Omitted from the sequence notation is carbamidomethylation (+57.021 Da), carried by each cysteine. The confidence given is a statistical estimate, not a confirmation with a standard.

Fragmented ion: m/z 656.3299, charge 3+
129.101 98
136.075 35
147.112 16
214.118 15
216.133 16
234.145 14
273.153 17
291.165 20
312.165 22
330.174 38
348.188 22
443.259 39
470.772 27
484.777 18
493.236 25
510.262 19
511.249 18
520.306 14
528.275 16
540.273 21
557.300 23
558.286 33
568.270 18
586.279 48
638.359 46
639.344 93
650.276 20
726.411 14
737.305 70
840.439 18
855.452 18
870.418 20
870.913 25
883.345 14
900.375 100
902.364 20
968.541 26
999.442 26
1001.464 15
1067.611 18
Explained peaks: [(147.112, "y1"), (650.276, "y5"), (737.305, "y6"), (900.375, "y7"), (999.442, "y8"), (870.418, "y15 2+"), (726.411, "b7"), (855.452, "b8"), (968.541, "b9"), (484.777, "b9 2+"), (1067.611, "b10"), (129.101, "y1-H2O"), (883.345, "y7-NH3"), (136.075, "immonium Y"), (870.913, "y15 2+ M+1")]
Matches:
1. KVSGPKEEIVYSMENEK (0.99)
Modified residues: none; Formula: C85H139N21O30S; Calculated mass: 1965.9717 Da; Intensity explained: 44%; Bond coverage: 8 of 16; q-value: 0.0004; Order taken from the database: K1-V2, S3-E7, M13-E16

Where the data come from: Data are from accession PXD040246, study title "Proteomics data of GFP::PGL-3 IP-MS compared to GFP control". Organism: Caenorhabditis elegans. The sample: material: embryos; treatment: heat stress (26 °C); extract: GFP-Trap immunoprecipitation. Proteins were subjected to digestion with trypsin. Spectra were acquired by HCD fragmentation; the instrument was Orbitrap Exploris 480.